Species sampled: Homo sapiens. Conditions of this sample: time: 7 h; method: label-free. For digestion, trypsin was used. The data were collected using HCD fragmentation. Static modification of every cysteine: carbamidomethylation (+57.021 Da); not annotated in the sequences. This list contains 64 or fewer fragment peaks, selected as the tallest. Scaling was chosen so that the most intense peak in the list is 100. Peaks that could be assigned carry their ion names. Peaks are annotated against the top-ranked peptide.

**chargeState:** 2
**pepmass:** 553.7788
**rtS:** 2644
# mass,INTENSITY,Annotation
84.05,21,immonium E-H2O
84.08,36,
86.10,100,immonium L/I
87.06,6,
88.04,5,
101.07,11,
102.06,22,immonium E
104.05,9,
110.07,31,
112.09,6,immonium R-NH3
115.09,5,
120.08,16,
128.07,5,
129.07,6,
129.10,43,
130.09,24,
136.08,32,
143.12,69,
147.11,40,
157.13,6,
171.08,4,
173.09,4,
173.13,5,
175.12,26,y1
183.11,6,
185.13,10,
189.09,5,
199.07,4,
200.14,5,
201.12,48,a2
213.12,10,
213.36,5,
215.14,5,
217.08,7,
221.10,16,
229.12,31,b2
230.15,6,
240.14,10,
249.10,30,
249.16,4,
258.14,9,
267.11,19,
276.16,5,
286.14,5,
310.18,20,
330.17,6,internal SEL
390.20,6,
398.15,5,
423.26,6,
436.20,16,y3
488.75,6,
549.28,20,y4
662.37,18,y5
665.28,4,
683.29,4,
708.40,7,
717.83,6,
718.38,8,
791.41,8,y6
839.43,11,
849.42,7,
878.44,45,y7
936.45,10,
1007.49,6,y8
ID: VESELLCTR (confidence 99%)
Mods: only the fixed ones
Molecular formula: C45H79N13O17S
Intensity explained: 38%
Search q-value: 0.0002
Protein match: Zinc finger protein Gfi-1 (GFI1, Q99684)
Protein positions: 239-247
Protein's organism: Homo sapiens
Order taken from the database: C7-T8